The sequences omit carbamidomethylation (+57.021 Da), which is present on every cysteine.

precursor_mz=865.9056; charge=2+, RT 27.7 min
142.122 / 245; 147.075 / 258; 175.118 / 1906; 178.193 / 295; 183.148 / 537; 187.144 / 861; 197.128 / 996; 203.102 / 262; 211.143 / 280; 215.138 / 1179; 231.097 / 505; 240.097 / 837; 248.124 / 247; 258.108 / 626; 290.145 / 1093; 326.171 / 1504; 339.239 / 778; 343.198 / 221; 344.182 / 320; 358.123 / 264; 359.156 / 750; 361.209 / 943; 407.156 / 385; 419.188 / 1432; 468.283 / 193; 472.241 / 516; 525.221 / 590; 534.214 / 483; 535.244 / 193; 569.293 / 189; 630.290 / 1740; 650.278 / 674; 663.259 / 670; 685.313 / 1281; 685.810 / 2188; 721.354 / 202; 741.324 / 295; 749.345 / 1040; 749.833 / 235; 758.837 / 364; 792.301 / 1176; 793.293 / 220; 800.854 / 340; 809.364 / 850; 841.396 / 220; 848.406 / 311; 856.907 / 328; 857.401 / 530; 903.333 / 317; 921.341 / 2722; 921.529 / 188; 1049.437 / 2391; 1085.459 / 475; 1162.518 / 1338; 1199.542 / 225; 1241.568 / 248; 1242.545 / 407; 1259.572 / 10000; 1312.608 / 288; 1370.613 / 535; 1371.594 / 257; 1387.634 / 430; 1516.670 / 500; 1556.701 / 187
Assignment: ITEQPLKEEEDEDR
Estimated probability: 0.99
Modified residues: none | Elemental formula: C71H115N19O31 | Precursor mass error: -2.3 ppm | Share of listed intensity explained: 86% | Bonds covered: 13 of 13 | Protein's organism: Homo sapiens | Neutral mass: 1729.797 Da | Order taken from the database: none
Matched peaks: [(175.118, "y1"), (183.148, "internal-PL-CO"), (187.144, "a2"), (197.128, "b2-H2O"), (203.102, "internal-TE-CO"), (211.143, "internal-PL"), (215.138, "b2"), (231.097, "internal-TE"), (240.097, "internal-EQ-H2O"), (258.108, "internal-EQ"), (290.145, "y2"), (326.171, "b3-H2O"), (339.239, "internal-PLK"), (344.182, "b3"), (359.156, "internal-TEQ"), (419.188, "y3"), (468.283, "internal-PLKE"), (472.241, "b4"), (525.221, "y8++"), (534.214, "y4"), (569.293, "b5"), (630.290, "y10++"), (663.259, "y5"), (685.313, "y11-H2O++"), (685.810, "y11-NH3++"), (749.833, "y12-H2O++"), (758.837, "y12++"), (792.301, "y6"), (800.854, "y13-NH3++"), (809.364, "y13++"), (856.907, "parent-H2O++"), (857.401, "parent-NH3++"), (903.333, "y7-H2O"), (921.341, "y7"), (1049.437, "y8"), (1162.518, "y9"), (1241.568, "y10-H2O"), (1242.545, "y10-NH3"), (1259.572, "y10"), (1370.613, "y11-NH3"), (1387.634, "y11"), (1516.670, "y12"), (1556.701, "b13")]

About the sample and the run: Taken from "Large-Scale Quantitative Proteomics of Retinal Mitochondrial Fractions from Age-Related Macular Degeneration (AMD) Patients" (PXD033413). Taxonomy: Homo sapiens. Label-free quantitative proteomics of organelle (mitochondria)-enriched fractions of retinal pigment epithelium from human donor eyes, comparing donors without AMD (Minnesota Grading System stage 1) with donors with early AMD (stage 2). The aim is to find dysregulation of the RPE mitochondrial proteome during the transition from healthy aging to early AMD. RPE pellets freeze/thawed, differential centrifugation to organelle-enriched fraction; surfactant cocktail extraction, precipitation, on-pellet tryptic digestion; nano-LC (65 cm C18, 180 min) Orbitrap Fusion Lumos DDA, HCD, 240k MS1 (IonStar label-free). Recorded for this sample: material: retinal pigment epithelium, organelle-enriched fraction; clinical group: no AMD (Minnesota Grading System stage 1). Peptides were produced with trypsin as the protease. Mass spectrometer used: Orbitrap Fusion Lumos.